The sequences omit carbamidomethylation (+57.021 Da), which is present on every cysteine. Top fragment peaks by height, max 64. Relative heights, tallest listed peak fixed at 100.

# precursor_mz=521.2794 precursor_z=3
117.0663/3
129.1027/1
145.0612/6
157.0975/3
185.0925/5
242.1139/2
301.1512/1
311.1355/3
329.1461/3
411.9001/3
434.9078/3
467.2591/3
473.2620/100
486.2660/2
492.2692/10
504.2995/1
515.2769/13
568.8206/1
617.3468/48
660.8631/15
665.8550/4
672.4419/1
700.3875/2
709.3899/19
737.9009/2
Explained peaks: 473.26 is y(13)+++, 617.35 is y(11)++, 709.39 is y(13)++, 660.86 is y(12)++, 515.28 is precursor-H2O+++, 492.27 is y(14)+++, 145.06 is b(2), 185.09 is internal-PS, 329.15 is b(4), 311.14 is b(4)-H2O, 157.10 is internal-PS-CO, 117.07 is a(2), 242.11 is b(3), 737.90 is y(14)++, 700.39 is y(13)-H2O++, 301.15 is a(4), 568.82 is y(10)++, 672.44 is y(6), 504.30 is y(9)++, 129.10 is y(1)-H2O
Sequence: SGPSPEYTAAVKNIK
Posterior probability: 99%
Modifications: none
Chemical formula: C69H112N18O23
Theoretical neutral mass: 1560.8148 Da
Precursor error: +1.0 ppm
Residues whose order the peaks leave open: Y7-A9, A10-K15

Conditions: Sample conditions: run type: standard. The fragmentation method was HCD. These are synthetic peptides, not a digest.